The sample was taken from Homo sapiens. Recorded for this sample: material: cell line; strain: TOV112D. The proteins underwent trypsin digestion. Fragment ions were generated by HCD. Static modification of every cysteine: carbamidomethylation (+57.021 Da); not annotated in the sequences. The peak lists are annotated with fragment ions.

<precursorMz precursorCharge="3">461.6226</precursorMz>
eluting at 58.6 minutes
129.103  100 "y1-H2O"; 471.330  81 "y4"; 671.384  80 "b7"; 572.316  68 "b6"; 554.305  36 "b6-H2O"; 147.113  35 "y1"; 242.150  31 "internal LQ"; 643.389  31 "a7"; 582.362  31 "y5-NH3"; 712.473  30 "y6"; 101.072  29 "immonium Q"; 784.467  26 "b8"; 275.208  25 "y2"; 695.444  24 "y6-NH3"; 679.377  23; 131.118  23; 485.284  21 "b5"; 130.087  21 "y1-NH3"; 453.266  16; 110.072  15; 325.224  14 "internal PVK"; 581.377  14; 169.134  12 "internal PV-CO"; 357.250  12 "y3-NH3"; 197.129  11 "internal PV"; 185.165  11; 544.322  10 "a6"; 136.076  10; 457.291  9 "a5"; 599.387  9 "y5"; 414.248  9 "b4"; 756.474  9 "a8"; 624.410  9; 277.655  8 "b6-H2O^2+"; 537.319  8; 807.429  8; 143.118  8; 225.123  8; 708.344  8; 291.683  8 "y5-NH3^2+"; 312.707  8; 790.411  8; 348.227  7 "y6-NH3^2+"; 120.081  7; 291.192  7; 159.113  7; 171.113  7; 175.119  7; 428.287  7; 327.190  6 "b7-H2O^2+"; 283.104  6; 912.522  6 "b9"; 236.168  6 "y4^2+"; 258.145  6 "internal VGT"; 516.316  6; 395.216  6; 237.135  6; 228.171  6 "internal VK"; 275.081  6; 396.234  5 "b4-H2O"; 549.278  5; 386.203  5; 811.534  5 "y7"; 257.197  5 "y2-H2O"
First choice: RVGTASVLQPVKK, 99%
Modifications: none
Formula: C61H111N19O17
Calculated mass: 1381.8405 Da
Precursor error: +3.9 ppm
Explained intensity: 77%